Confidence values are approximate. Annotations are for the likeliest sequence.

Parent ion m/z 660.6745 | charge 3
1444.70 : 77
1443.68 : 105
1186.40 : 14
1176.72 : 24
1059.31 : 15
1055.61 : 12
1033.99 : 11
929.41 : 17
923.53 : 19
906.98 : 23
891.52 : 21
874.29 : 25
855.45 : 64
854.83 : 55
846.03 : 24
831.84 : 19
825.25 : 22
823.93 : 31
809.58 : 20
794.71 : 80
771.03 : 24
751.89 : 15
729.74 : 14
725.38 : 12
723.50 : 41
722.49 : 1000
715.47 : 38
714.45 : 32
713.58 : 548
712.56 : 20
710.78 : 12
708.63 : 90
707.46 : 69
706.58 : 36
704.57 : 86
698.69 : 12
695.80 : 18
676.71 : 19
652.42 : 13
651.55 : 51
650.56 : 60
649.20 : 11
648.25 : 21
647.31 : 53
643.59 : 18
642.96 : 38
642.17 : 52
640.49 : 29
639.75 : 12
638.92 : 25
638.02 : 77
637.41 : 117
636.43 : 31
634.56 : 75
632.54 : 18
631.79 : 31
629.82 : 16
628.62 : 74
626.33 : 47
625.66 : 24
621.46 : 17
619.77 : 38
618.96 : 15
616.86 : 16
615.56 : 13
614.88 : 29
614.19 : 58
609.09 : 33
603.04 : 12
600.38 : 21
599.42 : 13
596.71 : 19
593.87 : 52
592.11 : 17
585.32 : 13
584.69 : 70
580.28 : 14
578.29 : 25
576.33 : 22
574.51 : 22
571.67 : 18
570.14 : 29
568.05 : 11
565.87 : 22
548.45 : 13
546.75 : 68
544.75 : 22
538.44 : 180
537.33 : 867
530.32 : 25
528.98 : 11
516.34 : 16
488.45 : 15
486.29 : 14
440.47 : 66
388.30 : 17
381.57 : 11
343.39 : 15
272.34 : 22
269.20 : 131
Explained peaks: no ion series assigned
Rank 1: no confident match
Measured neutral mass: 1979.002 Da

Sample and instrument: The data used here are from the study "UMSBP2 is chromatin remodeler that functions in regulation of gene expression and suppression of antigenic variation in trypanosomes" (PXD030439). Organism(s): Trypanosoma brucei. Sample details: material: cell lysate; treatment: affinity pull-down with TbUMSBP2 bait; extract: high-salt eluate, SDS-PAGE gel band, tryptic digest. Proteolysis: trypsin. MS instrument: LTQ Orbitrap | fragmentation: CID. Low-resolution MS/MS; allow 0.5 m/z on fragment masses.